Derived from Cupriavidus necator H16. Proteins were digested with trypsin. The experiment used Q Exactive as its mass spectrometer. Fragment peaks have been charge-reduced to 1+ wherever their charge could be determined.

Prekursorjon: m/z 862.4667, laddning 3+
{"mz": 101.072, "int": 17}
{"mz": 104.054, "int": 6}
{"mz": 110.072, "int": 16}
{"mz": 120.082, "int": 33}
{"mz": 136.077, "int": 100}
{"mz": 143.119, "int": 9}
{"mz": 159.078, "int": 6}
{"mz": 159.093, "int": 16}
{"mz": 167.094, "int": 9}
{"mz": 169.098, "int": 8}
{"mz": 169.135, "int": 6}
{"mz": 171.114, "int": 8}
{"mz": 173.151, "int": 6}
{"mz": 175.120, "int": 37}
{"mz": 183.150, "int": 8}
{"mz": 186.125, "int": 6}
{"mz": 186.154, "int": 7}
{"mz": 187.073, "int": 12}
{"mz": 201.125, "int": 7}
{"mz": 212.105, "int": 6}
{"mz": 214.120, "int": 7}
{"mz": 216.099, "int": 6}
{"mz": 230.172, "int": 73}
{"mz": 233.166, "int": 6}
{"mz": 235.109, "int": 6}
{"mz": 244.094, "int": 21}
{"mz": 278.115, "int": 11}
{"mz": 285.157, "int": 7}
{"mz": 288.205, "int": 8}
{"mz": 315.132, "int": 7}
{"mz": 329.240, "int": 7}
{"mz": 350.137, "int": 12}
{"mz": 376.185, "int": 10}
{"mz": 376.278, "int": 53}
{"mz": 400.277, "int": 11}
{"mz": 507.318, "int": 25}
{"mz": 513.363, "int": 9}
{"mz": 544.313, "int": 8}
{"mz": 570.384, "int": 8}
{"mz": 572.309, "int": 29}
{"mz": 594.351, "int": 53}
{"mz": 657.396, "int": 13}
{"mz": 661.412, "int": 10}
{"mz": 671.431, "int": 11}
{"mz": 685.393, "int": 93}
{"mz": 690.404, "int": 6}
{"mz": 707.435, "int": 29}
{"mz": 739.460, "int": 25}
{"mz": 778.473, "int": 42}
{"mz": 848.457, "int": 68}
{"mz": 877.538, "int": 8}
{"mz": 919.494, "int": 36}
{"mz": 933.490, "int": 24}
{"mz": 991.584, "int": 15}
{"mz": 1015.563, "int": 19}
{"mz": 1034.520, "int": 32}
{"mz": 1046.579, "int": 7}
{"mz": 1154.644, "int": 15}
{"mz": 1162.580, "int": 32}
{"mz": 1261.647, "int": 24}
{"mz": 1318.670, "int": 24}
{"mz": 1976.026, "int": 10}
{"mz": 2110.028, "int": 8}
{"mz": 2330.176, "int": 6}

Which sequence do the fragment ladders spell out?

For precursor m/z 862.4667 and charge 3+: neutral mass 2584.378 Da.

y series, reading in from the C-terminus, initial value water plus a proton (19.018):
y1 376.278: +357.260 = K(+229.16)
y2 507.318: +131.040 = M
y3 594.351: +87.033 = S
y4 707.435: +113.084 = L/I
y5 778.473: +71.038 = A
y6 877.538: +99.065 = V
y7 991.584: +114.046 = N
y8 1154.644: +163.060 = Y
Going from the last y ion to the whole peptide (MH+): 1430.74 = a gap, left open

b series from the N-terminal end, starting value H+ (1.007):
b? 572.309: +571.302 = a gap, left open
b? 685.393: +113.084 = L/I
b? 848.457: +163.064 = Y
b? 919.494: +71.037 = A
b? 1034.520: +115.026 = D
b? 1162.580: +128.060 = Q
b? 1261.647: +99.067 = V
b? 1318.670: +57.023 = G

Across the two ladders, b 1318.670 to the complement of y 1154.644: 113.08 = L/I

Putting the steps together: [571.302 Da]LYADQVGLYNVALSMK(tmt). This is not a full sequence. Any L could be I.

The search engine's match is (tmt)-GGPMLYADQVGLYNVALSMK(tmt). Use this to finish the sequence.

(tmt)-GGPM weighs 571.299, for the gap of 571.302.
Whole peptide: calculated 2584.380 Da, measured 2584.378.

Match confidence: firm
Fragment assignments: {"376.28": "y1 +K(tmt)", "507.32": "y2 +M", "594.35": "y3 +S", "707.44": "y4 +L", "778.47": "y5 +A", "877.54": "y6 +V", "991.58": "y7 +N", "1154.64": "y8 +Y", "572.31": "b4", "685.39": "b5 +L", "848.46": "b6 +Y", "919.49": "b7 +A", "1034.52": "b8 +D", "1162.58": "b9 +Q", "1261.65": "b10 +V", "1318.67": "b11 +G", "690.40": "y4-NH3", "544.31": "a4", "657.40": "a5", "143.12": "internal GL-CO", "159.08": "internal AD-CO", "171.11": "internal GL", "186.13": "internal NV-CO", "187.07": "internal AD", "201.13": "internal LS", "214.12": "internal NV", "216.10": "internal DQ-CO", "235.11": "internal YA", "244.09": "internal DQ", "278.12": "internal YN", "285.16": "internal QVG", "315.13": "internal ADQ", "350.14": "internal YAD", "101.07": "immonium Q", "104.05": "immonium M", "136.08": "immonium Y", "230.17": "cleaved tag"}